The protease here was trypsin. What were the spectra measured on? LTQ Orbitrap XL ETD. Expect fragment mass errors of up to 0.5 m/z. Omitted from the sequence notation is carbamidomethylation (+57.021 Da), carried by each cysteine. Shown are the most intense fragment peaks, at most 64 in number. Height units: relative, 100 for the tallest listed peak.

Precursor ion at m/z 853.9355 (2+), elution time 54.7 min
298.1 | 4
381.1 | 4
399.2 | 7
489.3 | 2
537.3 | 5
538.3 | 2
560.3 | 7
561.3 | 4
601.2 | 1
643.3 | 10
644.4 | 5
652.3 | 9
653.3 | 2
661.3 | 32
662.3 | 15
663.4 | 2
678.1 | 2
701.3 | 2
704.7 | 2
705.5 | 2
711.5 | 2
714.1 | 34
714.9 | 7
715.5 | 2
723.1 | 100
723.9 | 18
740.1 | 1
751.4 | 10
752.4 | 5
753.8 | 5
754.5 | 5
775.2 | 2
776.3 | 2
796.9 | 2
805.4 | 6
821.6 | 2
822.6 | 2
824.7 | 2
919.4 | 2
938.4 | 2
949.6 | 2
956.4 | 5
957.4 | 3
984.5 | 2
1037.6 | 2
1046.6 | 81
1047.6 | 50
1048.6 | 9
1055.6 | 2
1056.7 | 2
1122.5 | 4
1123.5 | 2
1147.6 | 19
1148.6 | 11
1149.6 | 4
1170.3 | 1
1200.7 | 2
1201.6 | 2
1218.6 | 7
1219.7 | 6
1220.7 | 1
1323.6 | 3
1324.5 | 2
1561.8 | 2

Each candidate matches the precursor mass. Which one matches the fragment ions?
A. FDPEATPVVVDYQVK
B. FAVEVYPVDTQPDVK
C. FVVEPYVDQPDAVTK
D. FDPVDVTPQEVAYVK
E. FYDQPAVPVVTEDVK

A, that is, FDPEATPVVVDYQVK.

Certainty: 0.99
Peak annotations: 723.1 -> y13^2 | 1046.6 -> y9 | 1047.6 -> y9+i | 714.1 -> y13-H2O^2 | 661.3 -> b6 | 1147.6 -> y10 | 662.3 -> b6+i | 1148.6 -> y10+i | 643.3 -> b6-H2O | 751.4 -> y6 | 652.3 -> y5 | 560.3 -> b5 | 1218.6 -> y11 | 1219.7 -> y11+i | 644.4 -> b6-H2O+i | 537.3 -> y4 | 752.4 -> y6+i | 956.4 -> b9 | 561.3 -> b5+i | 957.4 -> b9+i | 1055.6 -> b10 | 653.3 -> y5+i | 489.3 -> b4 | 1200.7 -> y11-H2O | 1056.7 -> b10+i | 538.3 -> y4+i